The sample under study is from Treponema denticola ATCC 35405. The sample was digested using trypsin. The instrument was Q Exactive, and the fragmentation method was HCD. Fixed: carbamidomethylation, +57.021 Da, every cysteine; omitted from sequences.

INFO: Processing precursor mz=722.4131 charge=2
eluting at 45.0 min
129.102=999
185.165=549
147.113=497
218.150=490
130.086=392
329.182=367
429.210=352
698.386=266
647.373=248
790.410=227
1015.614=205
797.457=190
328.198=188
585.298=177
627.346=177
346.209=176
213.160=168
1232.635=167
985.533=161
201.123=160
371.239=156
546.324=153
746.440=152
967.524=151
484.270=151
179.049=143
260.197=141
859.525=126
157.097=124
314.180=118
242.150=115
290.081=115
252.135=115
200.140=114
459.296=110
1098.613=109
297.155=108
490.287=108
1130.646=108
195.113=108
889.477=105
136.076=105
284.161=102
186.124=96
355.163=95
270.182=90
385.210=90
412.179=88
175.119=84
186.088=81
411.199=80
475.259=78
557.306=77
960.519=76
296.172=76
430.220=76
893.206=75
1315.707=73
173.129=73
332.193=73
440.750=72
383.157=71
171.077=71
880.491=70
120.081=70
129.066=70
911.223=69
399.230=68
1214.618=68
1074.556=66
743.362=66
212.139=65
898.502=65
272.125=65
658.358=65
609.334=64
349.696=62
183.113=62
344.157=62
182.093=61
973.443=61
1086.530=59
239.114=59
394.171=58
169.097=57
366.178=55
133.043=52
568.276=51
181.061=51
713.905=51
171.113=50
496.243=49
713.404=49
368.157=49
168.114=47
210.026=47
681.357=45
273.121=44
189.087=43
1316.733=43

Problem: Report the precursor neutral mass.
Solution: From (m/z − 1.00728) × 2 we get 1442.812 Da.

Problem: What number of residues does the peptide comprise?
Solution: Residue count: 14.

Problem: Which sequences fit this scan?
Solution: KGQN(deam)GVLVTSLQAK (confidence 0.99)

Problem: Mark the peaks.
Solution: 147.113 y1 | 218.150 y2 | 346.209 y3 | 459.296 y4 | 546.324 y5 | 647.373 y6 | 746.440 y7 | 859.525 y8 | 1015.614 y10 | 1130.646 y11 | 658.358 y13++ | 186.124 b2 | 314.180 b3 | 429.210 b4 | 585.298 b6 | 698.386 b7 | 349.696 b7++ | 797.457 b8 | 399.230 b8++ | 898.502 b9 | 985.533 b10 | 1098.613 b11 | 129.102 y1-H2O | 130.086 y1-NH3 | 200.140 y2-H2O | 201.123 y2-NH3 | 328.198 y3-H2O | 329.182 y3-NH3 | 557.306 y11-NH3++ | 168.114 b2-H2O | 169.097 b2-NH3 | 296.172 b3-H2O | 297.155 b3-NH3 | 411.199 b4-H2O | 412.179 b4-NH3 | 568.276 b6-NH3 | 681.357 b7-NH3 | 880.491 b9-H2O | 440.750 b9-H2O++ | 967.524 b10-H2O | 484.270 b10-H2O++ | 713.404 precursor-H2O++ | 713.905 precursor-NH3++ | 157.097 int GV | 171.077 int TS-H2O | 185.165 int VL-CO | 186.088 int GQ | 189.087 int TS | 213.160 int VL | 242.150 int LQ | 270.182 int GVL | 272.125 int N(deam)GV | 385.210 int N(deam)GVL